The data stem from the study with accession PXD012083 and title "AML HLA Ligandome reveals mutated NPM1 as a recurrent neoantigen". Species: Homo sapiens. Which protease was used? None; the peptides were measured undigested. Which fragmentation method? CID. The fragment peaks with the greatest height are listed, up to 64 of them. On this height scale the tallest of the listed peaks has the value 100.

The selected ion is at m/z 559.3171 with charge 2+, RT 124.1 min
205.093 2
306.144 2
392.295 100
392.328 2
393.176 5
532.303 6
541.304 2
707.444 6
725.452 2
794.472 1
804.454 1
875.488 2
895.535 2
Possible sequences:
* ELAGKILSTW - very high, 99%
Elemental formula: C52H84N12O15
Theoretical neutral mass: 1116.6179 Da
Precursor error: +1.6 ppm
Bond coverage: 5 of 9
Organism: Homo sapiens
Stretches of unproven order: E1-L2, G4-L7
Peak labels:
205.09 → y1
306.14 → y2
393.18 → y3
707.44 → b7-H2O
725.45 → b7
794.47 → b8-H2O
804.45 → y7
875.49 → y8
895.54 → b9-H2O